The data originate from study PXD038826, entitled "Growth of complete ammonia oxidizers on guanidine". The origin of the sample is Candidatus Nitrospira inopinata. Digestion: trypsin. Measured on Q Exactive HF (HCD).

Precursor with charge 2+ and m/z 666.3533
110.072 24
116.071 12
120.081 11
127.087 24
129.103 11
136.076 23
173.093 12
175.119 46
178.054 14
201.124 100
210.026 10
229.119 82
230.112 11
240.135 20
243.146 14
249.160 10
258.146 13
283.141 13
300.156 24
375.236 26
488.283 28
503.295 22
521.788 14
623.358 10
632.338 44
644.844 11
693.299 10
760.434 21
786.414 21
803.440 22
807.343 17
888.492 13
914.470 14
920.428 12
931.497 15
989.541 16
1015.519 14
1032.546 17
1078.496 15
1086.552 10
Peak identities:
y1 +R 175.12
y3 +SI 375.24
y4 +Q 503.30
y5 +E 632.34
y6 +K(carb) 803.44
y7 +Q 931.50
y8 +T 1032.55
b2 +DL 229.12
b3 +A 300.16
y6-NH3 786.41
y7-NH3 914.47
y8-NH3 1015.52
y9-NH3 1086.55
a2 201.12
internal AT 173.09
internal TQ 230.11
Proposed sequence: DLATQK(carb)EQSIR
Confidence: 0.90
Calculated monoisotopic mass: 1330.6841 Da
Precursor error: +6.0 ppm
Share of listed intensity explained: 57%
Organism: Candidatus Nitrospira